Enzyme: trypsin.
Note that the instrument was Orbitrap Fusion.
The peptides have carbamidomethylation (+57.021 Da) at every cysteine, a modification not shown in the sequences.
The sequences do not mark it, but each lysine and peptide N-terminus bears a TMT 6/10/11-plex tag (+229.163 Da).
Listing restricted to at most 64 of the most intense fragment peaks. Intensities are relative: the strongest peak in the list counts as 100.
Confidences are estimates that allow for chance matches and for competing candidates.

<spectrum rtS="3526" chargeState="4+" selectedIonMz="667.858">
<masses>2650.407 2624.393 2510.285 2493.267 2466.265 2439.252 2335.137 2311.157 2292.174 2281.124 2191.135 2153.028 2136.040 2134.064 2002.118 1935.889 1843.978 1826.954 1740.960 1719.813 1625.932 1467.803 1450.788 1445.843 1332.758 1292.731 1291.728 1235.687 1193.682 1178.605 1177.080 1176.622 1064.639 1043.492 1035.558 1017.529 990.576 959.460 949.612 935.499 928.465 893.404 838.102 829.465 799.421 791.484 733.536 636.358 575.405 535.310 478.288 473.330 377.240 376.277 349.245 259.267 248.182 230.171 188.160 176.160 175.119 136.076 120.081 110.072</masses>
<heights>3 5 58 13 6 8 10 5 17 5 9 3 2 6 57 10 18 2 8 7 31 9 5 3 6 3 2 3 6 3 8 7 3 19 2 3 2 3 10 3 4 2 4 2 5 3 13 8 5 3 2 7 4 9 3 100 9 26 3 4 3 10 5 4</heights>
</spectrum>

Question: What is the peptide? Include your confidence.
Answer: FTGTYEDYLREN[+0.9840]TDKK
Estimated confidence: 99%

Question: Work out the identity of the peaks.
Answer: 376.277 (y1) | 733.536 (y2) | 949.612 (y4) | 1064.639 (y5) | 1193.682 (y6) | 1625.932 (y9) | 1740.960 (y10) | 935.499 (y11(2+)) | 2191.135 (y14) | 2292.174 (y15) | 377.240 (b1) | 478.288 (b2) | 535.310 (b3) | 636.358 (b4) | 799.421 (b5) | 928.465 (b6) | 1043.492 (b7) | 1719.813 (b12) | 1935.889 (b14) | 1332.758 (y7-NH3) | 1445.843 (y8-NH3) | 349.245 (a1) | 120.081 (Imm-F) | 136.076 (Imm-Y) | 230.171 (tag ion)

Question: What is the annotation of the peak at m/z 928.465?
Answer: m/z 928.465, ion b6, the first 6 residues (FTGTYE), charge 1+.

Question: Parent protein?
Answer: D-alanyl-D-alanine carboxypeptidase DacF (dacF, P38422), residues 195 to 210.

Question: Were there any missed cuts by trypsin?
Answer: Missed sites: 2, after R10 and K15.